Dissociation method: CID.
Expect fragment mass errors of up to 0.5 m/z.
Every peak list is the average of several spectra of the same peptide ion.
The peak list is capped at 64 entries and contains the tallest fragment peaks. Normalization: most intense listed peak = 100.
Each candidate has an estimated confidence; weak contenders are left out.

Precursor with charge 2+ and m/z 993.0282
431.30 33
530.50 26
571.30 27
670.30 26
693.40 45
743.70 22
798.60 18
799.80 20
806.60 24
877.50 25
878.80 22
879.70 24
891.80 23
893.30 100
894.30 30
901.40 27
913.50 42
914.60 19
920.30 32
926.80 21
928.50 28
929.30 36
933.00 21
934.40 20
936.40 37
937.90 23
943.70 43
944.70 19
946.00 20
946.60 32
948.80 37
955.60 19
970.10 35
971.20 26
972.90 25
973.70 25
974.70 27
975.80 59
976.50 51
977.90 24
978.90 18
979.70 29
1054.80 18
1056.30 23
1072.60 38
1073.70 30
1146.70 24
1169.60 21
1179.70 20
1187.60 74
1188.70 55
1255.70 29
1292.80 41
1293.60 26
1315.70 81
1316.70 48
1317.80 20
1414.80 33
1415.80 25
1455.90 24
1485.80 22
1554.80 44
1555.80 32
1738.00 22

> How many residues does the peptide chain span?
18 amino acid residues.

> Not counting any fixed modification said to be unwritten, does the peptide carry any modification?
No modification to report.

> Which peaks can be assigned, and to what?
431.30 [y5], 530.50 [y6], 693.40 [y7], 943.70 [y9], 1072.60 [y10], 1187.60 [y11], 1315.70 [y12], 1414.80 [y13], 1485.80 [y14], 743.70 [y14(2+)], 893.30 [y16(2+)], 571.30 [b5], 670.30 [b6], 798.60 [b7], 913.50 [b8], 1179.70 [b10], 1292.80 [b11], 1554.80 [b13], 1169.60 [y11-H2O], 806.60 [y8 or b14(2+)], 914.60 [b8+i], 944.70 [y9+i], 1073.70 [y10+i], 1188.70 [y11+i], 1316.70 [y12+i], 1415.80 [y13+i], 1555.80 [b13+i]

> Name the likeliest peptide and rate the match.
AEWLAVKDEHLYVGGLGK
Confidence in the match: confident, 99%

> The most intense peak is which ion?
It is y16(2+) at m/z 893.30: the last 16 residues (WLAVKDEHLYVGGLGK), charge 2+.